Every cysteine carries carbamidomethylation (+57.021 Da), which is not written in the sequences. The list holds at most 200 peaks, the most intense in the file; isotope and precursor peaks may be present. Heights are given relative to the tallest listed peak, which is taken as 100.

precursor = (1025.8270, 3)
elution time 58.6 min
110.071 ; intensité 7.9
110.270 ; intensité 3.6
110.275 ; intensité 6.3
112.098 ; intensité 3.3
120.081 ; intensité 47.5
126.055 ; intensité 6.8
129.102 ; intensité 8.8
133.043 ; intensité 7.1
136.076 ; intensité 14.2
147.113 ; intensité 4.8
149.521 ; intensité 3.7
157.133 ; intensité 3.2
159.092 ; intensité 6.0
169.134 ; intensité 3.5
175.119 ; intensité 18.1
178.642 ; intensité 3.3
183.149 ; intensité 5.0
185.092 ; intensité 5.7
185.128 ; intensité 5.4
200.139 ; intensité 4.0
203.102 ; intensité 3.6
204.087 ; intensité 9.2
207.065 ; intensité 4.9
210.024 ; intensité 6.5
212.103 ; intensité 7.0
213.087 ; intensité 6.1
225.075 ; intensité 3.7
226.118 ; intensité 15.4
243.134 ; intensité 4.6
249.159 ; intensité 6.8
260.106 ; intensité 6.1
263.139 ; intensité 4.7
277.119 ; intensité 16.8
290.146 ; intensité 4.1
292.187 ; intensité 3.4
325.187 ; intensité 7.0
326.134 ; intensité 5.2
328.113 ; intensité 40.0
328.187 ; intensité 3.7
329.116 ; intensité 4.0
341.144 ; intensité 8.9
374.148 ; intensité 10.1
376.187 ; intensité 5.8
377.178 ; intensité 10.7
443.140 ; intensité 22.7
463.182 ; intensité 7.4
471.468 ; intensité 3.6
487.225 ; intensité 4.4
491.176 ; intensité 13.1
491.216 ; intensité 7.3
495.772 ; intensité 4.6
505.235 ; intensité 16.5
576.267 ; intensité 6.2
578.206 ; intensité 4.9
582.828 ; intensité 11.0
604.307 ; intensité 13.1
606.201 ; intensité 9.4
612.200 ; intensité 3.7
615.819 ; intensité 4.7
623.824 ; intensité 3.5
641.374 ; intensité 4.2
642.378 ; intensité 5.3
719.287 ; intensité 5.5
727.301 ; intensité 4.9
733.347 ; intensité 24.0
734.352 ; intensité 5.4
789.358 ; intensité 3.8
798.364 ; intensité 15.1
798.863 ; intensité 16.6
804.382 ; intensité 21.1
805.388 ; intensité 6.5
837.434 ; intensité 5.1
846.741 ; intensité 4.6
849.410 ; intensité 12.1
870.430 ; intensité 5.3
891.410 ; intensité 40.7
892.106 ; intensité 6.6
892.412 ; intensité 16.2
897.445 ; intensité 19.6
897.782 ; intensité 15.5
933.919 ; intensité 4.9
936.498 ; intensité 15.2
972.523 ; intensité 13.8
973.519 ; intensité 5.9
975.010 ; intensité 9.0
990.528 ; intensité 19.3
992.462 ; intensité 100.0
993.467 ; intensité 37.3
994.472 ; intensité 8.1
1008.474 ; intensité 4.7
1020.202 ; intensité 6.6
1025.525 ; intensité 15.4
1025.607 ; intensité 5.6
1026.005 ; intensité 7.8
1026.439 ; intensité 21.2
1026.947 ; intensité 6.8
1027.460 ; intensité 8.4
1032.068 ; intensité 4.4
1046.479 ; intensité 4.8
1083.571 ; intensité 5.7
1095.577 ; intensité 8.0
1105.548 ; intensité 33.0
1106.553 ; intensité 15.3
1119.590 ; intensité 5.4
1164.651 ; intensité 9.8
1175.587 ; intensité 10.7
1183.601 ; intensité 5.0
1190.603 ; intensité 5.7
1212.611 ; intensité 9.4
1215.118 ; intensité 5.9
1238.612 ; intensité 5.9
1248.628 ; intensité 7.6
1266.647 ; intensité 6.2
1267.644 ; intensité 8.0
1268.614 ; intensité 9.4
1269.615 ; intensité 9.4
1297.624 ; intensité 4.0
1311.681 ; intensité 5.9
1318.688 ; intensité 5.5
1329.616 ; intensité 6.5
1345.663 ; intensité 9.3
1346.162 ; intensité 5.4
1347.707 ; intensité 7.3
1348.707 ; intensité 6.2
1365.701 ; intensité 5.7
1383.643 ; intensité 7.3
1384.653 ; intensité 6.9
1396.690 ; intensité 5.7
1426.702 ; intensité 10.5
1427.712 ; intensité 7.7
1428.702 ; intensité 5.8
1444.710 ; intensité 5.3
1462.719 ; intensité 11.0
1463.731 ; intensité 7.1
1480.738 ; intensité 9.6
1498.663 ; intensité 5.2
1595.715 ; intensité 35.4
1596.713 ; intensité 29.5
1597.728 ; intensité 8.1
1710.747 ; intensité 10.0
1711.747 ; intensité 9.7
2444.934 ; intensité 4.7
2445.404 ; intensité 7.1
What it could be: no reliable match
Neutral mass: 3074.459 Da

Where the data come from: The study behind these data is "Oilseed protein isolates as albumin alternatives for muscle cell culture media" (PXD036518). The sample: organism: Brassica napus; material: rapeseed protein isolate; extract: alkaline extraction, acid precipitation, soluble at pH 7.2, ultrafiltration 3 kDa. The enzyme used for digestion was trypsin. Mass spectrometer Orbitrap Exploris 480, fragmentation HCD.